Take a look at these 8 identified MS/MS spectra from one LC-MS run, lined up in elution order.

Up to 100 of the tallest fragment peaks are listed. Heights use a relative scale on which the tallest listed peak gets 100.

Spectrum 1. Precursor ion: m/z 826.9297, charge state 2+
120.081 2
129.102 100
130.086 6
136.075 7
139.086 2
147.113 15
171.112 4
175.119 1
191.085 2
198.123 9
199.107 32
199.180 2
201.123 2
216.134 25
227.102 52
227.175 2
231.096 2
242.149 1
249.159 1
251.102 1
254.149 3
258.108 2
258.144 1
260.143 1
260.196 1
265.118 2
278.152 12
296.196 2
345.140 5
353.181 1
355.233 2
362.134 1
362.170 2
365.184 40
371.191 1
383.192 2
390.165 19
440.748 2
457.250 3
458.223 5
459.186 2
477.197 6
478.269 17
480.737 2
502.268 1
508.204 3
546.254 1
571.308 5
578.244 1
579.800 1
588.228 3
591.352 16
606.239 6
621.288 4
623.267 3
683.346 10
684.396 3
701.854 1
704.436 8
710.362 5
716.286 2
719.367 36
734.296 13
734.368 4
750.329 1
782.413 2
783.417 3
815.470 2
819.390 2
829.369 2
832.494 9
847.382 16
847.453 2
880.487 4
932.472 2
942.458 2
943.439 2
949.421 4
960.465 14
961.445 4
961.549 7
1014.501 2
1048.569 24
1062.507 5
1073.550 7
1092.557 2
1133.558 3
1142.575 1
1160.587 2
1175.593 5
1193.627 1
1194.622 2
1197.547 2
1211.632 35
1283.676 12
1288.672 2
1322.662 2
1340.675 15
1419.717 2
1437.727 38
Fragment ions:
147.11 → y1 +K
278.15 → y2 +M
365.18 → y3 +S
478.27 → y4 +I
591.35 → y5 +L
704.44 → y6 +I
832.49 → y7 +Q
1048.57 → y9 +SE
1211.63 → y10 +Y
1340.68 → y11 +E
1437.73 → y12 +P
719.37 → y12²⁺
783.42 → y13²⁺ +K
216.13 → b2 +SK
949.42 → b8
1062.51 → b9 +I
1175.59 → b10 +L
1288.67 → b11 +I
129.10 → y1-H2O
130.09 → y1-NH3
260.14 → y2-H2O
815.47 → y7-NH3
1193.63 → y10-H2O
1322.66 → y11-H2O
1419.72 → y12-H2O
710.36 → y12-H2O²⁺
198.12 → b2-H2O
199.11 → b2-NH3
199.18 → internal-IL-CO
201.12 → internal-IS
227.10 → internal-PE
227.18 → internal-IL
242.15 → internal-QI
251.10 → internal-YS
258.11 → internal-EQ
345.14 → internal-SEQ
353.18 → internal-EQI-H2O
355.23 → internal-QIL
371.19 → internal-EQI
390.17 → internal-PEY
458.22 → internal-SEQI
477.20 → internal-PEYS
508.20 → internal-YSEQ
606.24 → internal-PEYSE
734.30 → internal-PEYSEQ
136.08 → imm(Y)
1194.62 → y10-H2O isotope
Sequence: SKPEYSEQILISMK
Conf.: 99%
Alternatives: n/a

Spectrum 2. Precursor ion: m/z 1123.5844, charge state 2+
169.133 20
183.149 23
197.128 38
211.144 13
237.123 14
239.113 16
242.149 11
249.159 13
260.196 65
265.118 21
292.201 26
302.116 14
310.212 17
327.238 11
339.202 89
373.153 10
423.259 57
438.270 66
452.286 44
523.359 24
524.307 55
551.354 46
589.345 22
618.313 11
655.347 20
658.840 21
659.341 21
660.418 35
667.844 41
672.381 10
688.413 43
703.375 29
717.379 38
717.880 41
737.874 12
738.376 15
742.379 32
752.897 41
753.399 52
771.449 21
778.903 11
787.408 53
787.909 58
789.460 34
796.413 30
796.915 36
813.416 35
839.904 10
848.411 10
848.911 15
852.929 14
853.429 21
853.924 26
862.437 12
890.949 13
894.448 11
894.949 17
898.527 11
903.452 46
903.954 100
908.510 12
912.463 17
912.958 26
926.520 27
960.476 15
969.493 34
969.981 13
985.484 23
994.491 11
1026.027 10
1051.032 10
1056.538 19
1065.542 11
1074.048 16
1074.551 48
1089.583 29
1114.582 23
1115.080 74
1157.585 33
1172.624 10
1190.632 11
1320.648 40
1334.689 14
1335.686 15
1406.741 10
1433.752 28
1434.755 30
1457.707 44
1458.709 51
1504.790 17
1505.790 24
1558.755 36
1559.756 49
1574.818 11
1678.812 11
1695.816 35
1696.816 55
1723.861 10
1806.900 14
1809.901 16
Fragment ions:
260.20 → y2 +LK
423.26 → y3 +Y
524.31 → y4 +T
655.35 → y5 +M
742.38 → y6 +S
813.42 → y7 +A
1056.54 → y10 +SGV
1157.59 → y11 +T
1320.65 → y12 +Y
1457.71 → y13 +H
1558.76 → y14 +T
1695.82 → y15 +H
848.41 → y15²⁺
1074.05 → y19²⁺
197.13 → b2 +VP
310.21 → b3 +I
438.27 → b4 +Q
551.35 → b5 +L
688.41 → b6 +H
789.46 → b7 +T
926.52 → b8 +H
1089.58 → b9 +Y
1190.63 → b10 +T
1334.69 → b12 +SG
667.84 → b12²⁺
1433.75 → b13 +V
717.38 → b13²⁺
1504.79 → b14 +A
752.90 → b14²⁺
796.41 → b15²⁺ +S
912.46 → b17²⁺ +MT
839.90 → y15-NH3²⁺
960.48 → y17-NH3²⁺
1065.54 → y19-NH3²⁺
292.20 → b3-H2O
771.45 → b7-H2O
908.51 → b8-H2O
1172.62 → b10-H2O
658.84 → b12-H2O²⁺
787.41 → b15-H2O²⁺
852.93 → b16-H2O²⁺
903.45 → b17-H2O²⁺
985.48 → b18-NH3²⁺
169.13 → a2
523.36 → a5
660.42 → a6
898.53 → a8
1114.58 → precursor-H2O²⁺
1115.08 → precursor-NH3²⁺
183.15 → internal-PI-CO
211.14 → internal-PI
237.12 → internal-YT-CO
239.11 → internal-HT
242.15 → internal-IQ
265.12 → internal-YT
339.20 → internal-PIQ
452.29 → internal-PIQL
589.35 → internal-PIQLH
659.34 → b12-H2O²⁺ isotope
717.88 → b13²⁺ isotope
753.40 → b14²⁺ isotope
787.91 → b15-H2O²⁺ isotope
796.92 → b15²⁺ isotope
848.91 → y15²⁺ isotope
853.43 → b16-H2O²⁺ isotope
853.92 → b16-H2O²⁺ 2nd isotope
903.95 → b17-H2O²⁺ isotope
912.96 → b17²⁺ isotope
1335.69 → b12 isotope
1434.76 → b13 isotope
1458.71 → y13 isotope
1505.79 → b14 isotope
1559.76 → y14 isotope
1696.82 → y15 isotope
Sequence: VPIQLHTHYTSGVASMTYLK
Conf.: 99%
Alternatives: n/a

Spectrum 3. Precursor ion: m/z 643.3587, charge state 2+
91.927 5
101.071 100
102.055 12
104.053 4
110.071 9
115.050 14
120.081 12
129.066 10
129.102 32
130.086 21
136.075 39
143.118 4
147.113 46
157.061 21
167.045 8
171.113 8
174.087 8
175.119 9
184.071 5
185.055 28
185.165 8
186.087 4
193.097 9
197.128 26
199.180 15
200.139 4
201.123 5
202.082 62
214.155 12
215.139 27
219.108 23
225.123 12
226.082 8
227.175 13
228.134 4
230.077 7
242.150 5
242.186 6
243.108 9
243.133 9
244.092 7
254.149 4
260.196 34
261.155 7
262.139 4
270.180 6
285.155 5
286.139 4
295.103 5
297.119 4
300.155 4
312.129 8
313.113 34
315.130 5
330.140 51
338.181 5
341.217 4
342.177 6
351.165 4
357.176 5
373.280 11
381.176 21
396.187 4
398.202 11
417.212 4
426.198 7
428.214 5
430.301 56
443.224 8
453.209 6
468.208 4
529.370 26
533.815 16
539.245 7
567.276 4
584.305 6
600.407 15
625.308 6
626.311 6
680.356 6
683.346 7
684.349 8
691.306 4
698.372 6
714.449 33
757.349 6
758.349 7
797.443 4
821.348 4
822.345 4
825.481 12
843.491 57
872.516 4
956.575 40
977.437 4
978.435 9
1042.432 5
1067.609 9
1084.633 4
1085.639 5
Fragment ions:
147.11 → y1 +K
260.20 → y2 +L
373.28 → y3 +L
430.30 → y4 +G
529.37 → y5 +V
600.41 → y6 +A
714.45 → y7 +N
843.49 → y8 +E
956.58 → y9 +L
1084.63 → y10 +Q
202.08 → b2 +SN
330.14 → b3 +Q
443.22 → b4 +L
757.35 → b7 +ENA
129.10 → y1-H2O
130.09 → y1-NH3
242.19 → y2-H2O
825.48 → y8-H2O
1067.61 → y10-NH3
533.82 → y10-H2O²⁺
184.07 → b2-H2O
185.06 → b2-NH3
312.13 → b3-H2O
313.11 → b3-NH3
426.20 → b4-NH3
174.09 → a2
143.12 → internal-AV-CO
171.11 → internal-AV
186.09 → internal-NA
199.18 → internal-LL-CO
214.16 → internal-QL-CO
215.14 → internal-LE-CO
225.12 → internal-LE-H2O
226.08 → internal-EN-H2O
227.18 → internal-LL
228.13 → internal-AVG
242.15 → internal-QL
243.11 → internal-NQ
243.13 → internal-LE
244.09 → internal-EN
270.18 → internal-VGL
285.16 → internal-NAV
297.12 → internal-ENA-H2O
315.13 → internal-ENA
341.22 → internal-AVGL
342.18 → internal-NAVG
357.18 → internal-LEN
428.21 → internal-LENA
101.07 → imm(Q)
102.06 → imm(E)
1085.64 → y10 isotope
Sequence: SNQLENAVGLLK
Conf.: 99%
Alternatives: n/a

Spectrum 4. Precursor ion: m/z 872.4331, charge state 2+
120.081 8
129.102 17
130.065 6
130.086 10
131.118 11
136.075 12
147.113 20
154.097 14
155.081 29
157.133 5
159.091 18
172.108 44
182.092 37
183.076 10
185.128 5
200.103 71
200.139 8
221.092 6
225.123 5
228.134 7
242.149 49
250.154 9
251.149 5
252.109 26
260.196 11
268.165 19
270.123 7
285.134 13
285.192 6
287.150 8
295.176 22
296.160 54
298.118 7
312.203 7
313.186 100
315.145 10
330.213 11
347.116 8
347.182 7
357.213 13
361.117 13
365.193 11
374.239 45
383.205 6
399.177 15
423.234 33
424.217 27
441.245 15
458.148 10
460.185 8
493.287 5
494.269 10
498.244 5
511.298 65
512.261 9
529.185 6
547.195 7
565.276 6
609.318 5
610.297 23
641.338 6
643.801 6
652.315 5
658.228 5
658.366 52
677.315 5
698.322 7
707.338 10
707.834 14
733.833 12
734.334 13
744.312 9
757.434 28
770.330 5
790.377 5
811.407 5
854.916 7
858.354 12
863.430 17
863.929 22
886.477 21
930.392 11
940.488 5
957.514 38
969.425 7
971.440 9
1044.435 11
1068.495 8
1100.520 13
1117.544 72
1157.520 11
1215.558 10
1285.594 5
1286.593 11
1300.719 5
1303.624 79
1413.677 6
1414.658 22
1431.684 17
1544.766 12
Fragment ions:
147.11 → y1 +K
260.20 → y2 +L
374.24 → y3 +N
511.30 → y4 +H
658.37 → y5 +F
757.43 → y6 +V
886.48 → y7 +E
957.51 → y8 +A
1117.54 → y9 +C[+57.0215]
1303.62 → y10 +W
652.32 → y10²⁺
1431.68 → y11 +Q
1544.77 → y12 +L
200.10 → b2 +QA
313.19 → b3 +L
441.25 → b4 +Q
129.10 → y1-H2O
130.09 → y1-NH3
357.21 → y3-NH3
493.29 → y4-H2O
494.27 → y4-NH3
641.34 → y5-NH3
940.49 → y8-NH3
1100.52 → y9-NH3
1286.59 → y10-NH3
643.80 → y10-NH3²⁺
1413.68 → y11-H2O
1414.66 → y11-NH3
707.34 → y11-H2O²⁺
707.83 → y11-NH3²⁺
182.09 → b2-H2O
183.08 → b2-NH3
295.18 → b3-H2O
296.16 → b3-NH3
423.23 → b4-H2O
424.22 → b4-NH3
609.32 → b5-H2O
610.30 → b5-NH3
770.33 → b6-NH3
969.43 → b8-H2O
1068.50 → b9-H2O
1215.56 → b10-H2O
733.83 → b12-H2O²⁺
790.38 → b13-H2O²⁺
172.11 → a2
285.19 → a3
863.43 → precursor-H2O²⁺
863.93 → precursor-NH3²⁺
157.13 → internal-AL-CO
185.13 → internal-AL
200.14 → internal-NL-CO
228.13 → internal-NL
242.15 → internal-LQ
252.11 → internal-HN
285.13 → internal-FH
287.15 → internal-QW-CO
315.15 → internal-QW
347.12 → internal-WC[+57.0215]
361.12 → internal-C[+57.0215]AE
365.19 → internal-HNL
399.18 → internal-FHN
460.19 → internal-C[+57.0215]AEV
498.24 → internal-VFHN
512.26 → internal-FHNL
547.20 → internal-WC[+57.0215]AE
120.08 → imm(F)
159.09 → imm(W)
734.33 → b12-H2O²⁺ isotope
Sequence: QALQWC[+57.0215]AEVFHNLK
Conf.: 99%
Alternatives: n/a

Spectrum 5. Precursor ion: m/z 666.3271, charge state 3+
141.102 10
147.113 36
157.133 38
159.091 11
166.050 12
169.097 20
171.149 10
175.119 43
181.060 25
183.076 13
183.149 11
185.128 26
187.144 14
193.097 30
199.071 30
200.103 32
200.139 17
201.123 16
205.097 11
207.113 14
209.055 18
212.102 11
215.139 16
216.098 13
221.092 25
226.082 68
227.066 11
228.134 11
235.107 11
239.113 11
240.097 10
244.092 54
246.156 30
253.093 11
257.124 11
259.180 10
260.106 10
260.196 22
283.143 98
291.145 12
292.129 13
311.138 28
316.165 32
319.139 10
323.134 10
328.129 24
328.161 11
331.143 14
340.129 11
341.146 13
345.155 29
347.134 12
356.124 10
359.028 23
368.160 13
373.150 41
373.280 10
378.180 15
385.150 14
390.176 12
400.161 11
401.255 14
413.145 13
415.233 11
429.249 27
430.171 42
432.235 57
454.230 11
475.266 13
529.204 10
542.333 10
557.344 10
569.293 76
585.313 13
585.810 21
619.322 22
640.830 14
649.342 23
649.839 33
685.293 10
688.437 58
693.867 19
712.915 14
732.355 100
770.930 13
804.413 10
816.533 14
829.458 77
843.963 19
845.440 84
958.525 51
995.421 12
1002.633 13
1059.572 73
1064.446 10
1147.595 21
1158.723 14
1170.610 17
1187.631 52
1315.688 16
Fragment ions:
175.12 → y1 +R
246.16 → y2 +A
432.24 → y3 +W
569.29 → y4 +H
732.36 → y5 +Y
845.44 → y6 +L
958.53 → y7 +L
1059.57 → y8 +T
1187.63 → y9 +Q
1315.69 → y10 +Q
693.87 → y11²⁺ +A
244.09 → b2 +EN
1170.61 → y9-NH3
585.31 → y9-H2O²⁺
585.81 → y9-NH3²⁺
649.34 → y10-H2O²⁺
649.84 → y10-NH3²⁺
226.08 → b2-H2O
227.07 → b2-NH3
373.15 → b3-H2O
430.17 → b4-H2O
216.10 → a2
187.14 → internal-TL-CO
193.10 → internal-GY-CO
200.10 → internal-AQ
205.10 → internal-FG
207.11 → internal-YA-CO
215.14 → internal-TL
221.09 → internal-GY
235.11 → internal-YA
257.12 → internal-QQ
292.13 → internal-GYA
319.14 → internal-NFG
328.16 → internal-AQQ
368.16 → internal-FGY
159.09 → imm(W)
Sequence: ENFGYAQQTLLYHWAR
Conf.: 99%
Alternatives: n/a
Looks chimeric with: YFFDHEGVSVKPAFLLK (3+, m/z 666.36): y1 147.11, y2 260.20, b2 311.14, y3 373.28, y6 688.44, y7 816.53, b8 995.42, y9 1002.63, y11 1158.72

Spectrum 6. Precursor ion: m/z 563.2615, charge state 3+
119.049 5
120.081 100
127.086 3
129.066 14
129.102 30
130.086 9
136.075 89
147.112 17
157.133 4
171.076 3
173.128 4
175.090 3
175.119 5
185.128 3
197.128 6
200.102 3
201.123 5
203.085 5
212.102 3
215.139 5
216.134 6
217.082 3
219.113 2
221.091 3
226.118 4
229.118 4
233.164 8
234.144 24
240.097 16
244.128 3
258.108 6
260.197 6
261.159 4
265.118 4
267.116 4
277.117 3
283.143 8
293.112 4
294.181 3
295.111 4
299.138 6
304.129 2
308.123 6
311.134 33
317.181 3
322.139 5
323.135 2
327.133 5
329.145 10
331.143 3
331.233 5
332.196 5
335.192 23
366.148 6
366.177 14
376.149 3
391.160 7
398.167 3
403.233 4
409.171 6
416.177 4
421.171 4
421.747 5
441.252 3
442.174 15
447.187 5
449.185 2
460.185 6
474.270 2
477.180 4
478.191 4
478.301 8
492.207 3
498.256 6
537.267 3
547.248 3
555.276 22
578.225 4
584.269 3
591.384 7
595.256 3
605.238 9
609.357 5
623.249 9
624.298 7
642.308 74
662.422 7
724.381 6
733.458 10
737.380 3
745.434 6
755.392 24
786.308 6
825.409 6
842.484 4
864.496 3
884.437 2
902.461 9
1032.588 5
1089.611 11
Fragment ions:
147.11 → y1 +K
234.14 → y2 +S
335.19 → y3 +T
498.26 → y4 +Y
555.28 → y5 +G
642.31 → y6 +S
755.39 → y7 +I
902.46 → y8 +F
258.11 → b2 +EQ
329.15 → b3 +A
460.19 → b4 +M
623.25 → b5 +Y
786.31 → b6 +Y
129.10 → y1-H2O
130.09 → y1-NH3
216.13 → y2-H2O
317.18 → y3-H2O
537.27 → y5-H2O
624.30 → y6-H2O
737.38 → y7-H2O
240.10 → b2-H2O
311.13 → b3-H2O
442.17 → b4-H2O
605.24 → b5-H2O
595.26 → a5
173.13 → internal-IS-CO
175.09 → internal-AM-CO
200.10 → internal-QA
201.12 → internal-IS
203.09 → internal-AM
221.09 → internal-GY
233.16 → internal-FI-CO
261.16 → internal-FI
265.12 → internal-YT
267.12 → internal-MY-CO
295.11 → internal-MY
299.14 → internal-YY-CO
304.13 → internal-GYT-H2O
308.12 → internal-SGY
322.14 → internal-GYT
327.13 → internal-YY
331.14 → internal-QAM
366.15 → internal-AMY
409.17 → internal-SGYT
120.08 → imm(F)
136.08 → imm(Y)
Sequence: EQAMYYFISGYTSK
Conf.: 99%
Alternatives: n/a

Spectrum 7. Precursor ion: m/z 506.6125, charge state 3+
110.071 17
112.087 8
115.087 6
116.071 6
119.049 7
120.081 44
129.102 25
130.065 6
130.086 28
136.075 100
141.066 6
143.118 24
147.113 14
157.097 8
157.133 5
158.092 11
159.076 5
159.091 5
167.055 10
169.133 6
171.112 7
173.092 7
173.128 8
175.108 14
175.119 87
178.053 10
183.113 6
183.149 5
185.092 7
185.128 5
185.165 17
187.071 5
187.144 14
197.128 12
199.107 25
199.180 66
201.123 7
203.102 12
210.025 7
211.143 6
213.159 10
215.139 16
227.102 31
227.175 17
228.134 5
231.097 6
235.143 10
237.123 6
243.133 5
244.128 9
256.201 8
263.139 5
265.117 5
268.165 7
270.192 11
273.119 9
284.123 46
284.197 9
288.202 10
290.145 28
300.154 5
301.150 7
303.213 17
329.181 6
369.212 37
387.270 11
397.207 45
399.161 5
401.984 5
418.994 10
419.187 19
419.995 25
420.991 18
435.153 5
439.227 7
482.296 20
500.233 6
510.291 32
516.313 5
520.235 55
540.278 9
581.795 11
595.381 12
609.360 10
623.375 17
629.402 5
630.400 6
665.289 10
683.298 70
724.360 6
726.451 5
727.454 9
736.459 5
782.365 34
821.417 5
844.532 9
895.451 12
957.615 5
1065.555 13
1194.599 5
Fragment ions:
175.12 → y1 +R
290.15 → y2 +D
419.19 → y3 +E
520.24 → y4 +T
683.30 → y5 +Y
782.37 → y6 +V
895.45 → y7 +I
1065.56 → y9 +GL
1194.60 → y10 +E
227.18 → b2 +LL
510.29 → b5 +PEG
623.38 → b6 +L
736.46 → b7 +I
158.09 → y1-NH3
273.12 → y2-NH3
665.29 → y5-H2O
439.23 → y7-H2O²⁺
199.18 → a2
482.30 → a5
595.38 → a6
284.12 → internal-PEG
284.20 → internal-GLI
300.15 → internal-EGL
397.21 → internal-LPEG
609.36 → internal-PEGLIV
112.09 → imm(R-NH3)
136.08 → imm(Y)
Sequence: LLPEGLIVYTEDR
Conf.: 99%
Alternatives: n/a

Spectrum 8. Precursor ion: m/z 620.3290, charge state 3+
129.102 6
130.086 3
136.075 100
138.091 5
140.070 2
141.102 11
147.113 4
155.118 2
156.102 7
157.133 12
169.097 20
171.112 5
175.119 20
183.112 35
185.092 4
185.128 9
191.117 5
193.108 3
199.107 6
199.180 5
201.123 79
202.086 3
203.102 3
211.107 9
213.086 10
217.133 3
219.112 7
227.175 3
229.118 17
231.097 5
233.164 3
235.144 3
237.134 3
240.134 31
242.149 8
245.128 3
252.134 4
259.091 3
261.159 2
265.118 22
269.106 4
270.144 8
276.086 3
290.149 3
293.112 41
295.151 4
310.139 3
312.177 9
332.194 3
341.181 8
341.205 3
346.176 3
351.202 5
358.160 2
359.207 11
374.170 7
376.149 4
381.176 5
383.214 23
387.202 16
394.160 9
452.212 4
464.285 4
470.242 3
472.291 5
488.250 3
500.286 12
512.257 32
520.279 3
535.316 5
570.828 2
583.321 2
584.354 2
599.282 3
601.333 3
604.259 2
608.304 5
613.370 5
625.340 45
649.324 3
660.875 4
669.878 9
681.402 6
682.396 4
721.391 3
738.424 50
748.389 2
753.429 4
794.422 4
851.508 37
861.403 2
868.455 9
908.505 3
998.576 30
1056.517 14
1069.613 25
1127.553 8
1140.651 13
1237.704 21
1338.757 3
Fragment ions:
175.12 → y1 +R
312.18 → y2 +H
383.21 → y3 +A
512.26 → y4 +E
625.34 → y5 +L
738.42 → y6 +L
851.51 → y7 +L
998.58 → y8 +F
1069.61 → y9 +A
1140.65 → y10 +A
570.83 → y10²⁺
1237.70 → y11 +P
1338.76 → y12 +T
669.88 → y12²⁺
229.12 → b2 +EV
861.40 → b8
295.15 → y2-NH3
721.39 → y6-NH3
660.88 → y12-H2O²⁺
211.11 → b2-H2O
374.17 → b3-H2O
604.26 → b5-H2O
201.12 → a2
141.10 → internal-PA-CO
169.10 → internal-PA
171.11 → internal-TP-CO
191.12 → internal-AF-CO
199.11 → internal-TP
199.18 → internal-LL-CO
203.10 → internal-ET-CO
213.09 → internal-ET-H2O
219.11 → internal-AF
227.18 → internal-LL
231.10 → internal-ET
233.16 → internal-FL-CO
240.13 → internal-PAA
252.13 → internal-TPA-H2O
261.16 → internal-FL
265.12 → internal-YE-CO
270.14 → internal-TPA
290.15 → internal-AAF
293.11 → internal-YE
332.19 → internal-AFL
341.18 → internal-TPAA
376.15 → internal-YET-H2O
387.20 → internal-PAAF
394.16 → internal-YET
500.29 → internal-PAAFL
613.37 → internal-PAAFLL
136.08 → imm(Y)
Sequence: EVYETPAAFLLLEAHR
Conf.: 99%
Alternatives: n/a

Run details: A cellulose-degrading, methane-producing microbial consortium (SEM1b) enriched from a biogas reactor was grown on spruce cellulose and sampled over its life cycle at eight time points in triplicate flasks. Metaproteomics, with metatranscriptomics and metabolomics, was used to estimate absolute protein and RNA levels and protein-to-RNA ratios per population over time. Recorded for this sample: organism: SEM1b microbial consortium (Ruminiclostridium thermocellum, Coprothermobacter proteolyticus, Methanothermobacter thermautotrophicus and others); material: cells from culture; medium: spruce cellulose medium; time: 18 h. Digestion of the proteins employed trypsin. How were the spectra acquired? On Q Exactive, using HCD.